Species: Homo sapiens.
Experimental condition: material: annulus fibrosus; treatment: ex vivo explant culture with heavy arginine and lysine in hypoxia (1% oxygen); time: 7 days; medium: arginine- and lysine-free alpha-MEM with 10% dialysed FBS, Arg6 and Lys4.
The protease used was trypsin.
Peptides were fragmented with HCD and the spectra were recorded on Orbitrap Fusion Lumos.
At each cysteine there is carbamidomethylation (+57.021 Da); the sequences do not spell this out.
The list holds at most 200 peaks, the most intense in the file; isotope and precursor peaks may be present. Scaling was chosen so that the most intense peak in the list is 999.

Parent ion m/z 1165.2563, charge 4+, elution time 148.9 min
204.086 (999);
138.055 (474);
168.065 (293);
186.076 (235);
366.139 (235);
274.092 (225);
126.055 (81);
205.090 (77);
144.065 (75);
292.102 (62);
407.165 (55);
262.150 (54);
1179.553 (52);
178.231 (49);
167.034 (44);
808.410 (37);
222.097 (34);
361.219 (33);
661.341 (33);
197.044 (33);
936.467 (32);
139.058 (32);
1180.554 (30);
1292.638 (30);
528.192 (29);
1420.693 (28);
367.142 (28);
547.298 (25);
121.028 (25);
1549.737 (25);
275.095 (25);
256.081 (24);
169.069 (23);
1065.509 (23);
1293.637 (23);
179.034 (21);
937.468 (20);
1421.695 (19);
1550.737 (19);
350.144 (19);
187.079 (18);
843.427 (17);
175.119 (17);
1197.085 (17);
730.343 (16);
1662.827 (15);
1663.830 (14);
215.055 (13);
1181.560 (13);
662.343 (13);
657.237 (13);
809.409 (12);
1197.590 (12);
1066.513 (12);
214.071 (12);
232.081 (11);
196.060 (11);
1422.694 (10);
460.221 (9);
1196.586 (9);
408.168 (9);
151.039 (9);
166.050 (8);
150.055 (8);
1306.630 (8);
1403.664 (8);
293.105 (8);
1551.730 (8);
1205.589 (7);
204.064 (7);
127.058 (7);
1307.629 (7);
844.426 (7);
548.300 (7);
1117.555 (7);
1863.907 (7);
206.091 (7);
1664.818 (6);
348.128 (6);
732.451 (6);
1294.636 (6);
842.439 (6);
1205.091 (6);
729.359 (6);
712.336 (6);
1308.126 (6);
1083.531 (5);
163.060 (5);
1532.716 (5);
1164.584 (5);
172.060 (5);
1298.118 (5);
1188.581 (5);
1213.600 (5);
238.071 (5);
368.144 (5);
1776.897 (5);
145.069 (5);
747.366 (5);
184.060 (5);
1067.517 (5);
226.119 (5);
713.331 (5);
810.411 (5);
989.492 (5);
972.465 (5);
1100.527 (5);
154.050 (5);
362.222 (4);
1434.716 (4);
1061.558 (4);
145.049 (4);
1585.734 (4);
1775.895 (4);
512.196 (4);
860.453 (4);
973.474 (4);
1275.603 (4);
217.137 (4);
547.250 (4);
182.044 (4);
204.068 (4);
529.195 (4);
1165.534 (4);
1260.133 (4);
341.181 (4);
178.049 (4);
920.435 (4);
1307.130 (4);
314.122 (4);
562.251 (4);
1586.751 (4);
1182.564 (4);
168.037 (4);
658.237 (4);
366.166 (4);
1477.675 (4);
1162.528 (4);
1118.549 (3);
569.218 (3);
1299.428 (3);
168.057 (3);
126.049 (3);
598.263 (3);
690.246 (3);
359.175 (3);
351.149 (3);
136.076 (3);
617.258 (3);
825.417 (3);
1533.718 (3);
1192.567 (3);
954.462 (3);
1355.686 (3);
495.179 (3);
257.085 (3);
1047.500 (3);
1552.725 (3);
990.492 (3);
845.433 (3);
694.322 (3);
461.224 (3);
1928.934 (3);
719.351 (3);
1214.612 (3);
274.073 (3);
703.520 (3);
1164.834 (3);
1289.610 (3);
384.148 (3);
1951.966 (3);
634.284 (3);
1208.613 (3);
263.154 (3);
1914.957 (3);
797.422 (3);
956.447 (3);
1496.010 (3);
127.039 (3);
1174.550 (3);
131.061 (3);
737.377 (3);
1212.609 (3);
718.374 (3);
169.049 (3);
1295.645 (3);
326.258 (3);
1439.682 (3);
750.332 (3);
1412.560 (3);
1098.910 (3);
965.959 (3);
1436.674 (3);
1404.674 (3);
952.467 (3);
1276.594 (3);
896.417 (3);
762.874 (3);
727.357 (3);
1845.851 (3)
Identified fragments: none
Candidate: unknown
Measured neutral mass: 4656.996 Da